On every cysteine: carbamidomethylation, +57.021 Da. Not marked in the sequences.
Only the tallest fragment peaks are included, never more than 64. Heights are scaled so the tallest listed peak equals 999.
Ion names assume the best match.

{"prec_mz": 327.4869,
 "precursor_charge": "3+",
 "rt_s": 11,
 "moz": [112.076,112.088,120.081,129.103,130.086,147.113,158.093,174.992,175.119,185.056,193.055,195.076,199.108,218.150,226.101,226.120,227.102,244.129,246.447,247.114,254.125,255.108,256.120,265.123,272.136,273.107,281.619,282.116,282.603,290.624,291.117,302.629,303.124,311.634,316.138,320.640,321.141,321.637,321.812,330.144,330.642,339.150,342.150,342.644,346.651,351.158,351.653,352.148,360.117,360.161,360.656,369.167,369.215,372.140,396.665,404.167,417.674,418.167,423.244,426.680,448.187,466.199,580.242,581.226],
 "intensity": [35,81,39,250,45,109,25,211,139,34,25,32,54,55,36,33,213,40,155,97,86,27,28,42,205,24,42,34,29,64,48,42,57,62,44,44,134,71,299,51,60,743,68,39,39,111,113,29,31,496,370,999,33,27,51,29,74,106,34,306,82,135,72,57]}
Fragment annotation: Imm-R-17 = 112.088; y1-17 = 158.093; y1 = 175.119; b2-18 = 226.120; b2-17 = 227.102; b2 = 244.129; y6^3 = 246.447; y2-17 = 272.136; y5-18^2 = 311.634; y5^2 = 320.640; prec-17^3 = 321.812; b6^2 = 346.651; y6-18^2 = 360.161; y6-17^2 = 360.656; y6^2 = 369.167; y7-18^2 = 417.674; y7-17^2 = 418.167; y7^2 = 426.680
Candidate: KDPELANR, carrying a calcium ion in place of two protons (+37.947 Da) at an undetermined site, probability 0.90

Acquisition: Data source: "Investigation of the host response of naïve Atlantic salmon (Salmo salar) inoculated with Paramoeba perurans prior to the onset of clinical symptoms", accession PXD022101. The sample under study is from Salmo salar. Recorded for this sample: material: blood serum. The proteins were cleaved with trypsin. Data were collected with HCD fragmentation on Q Exactive.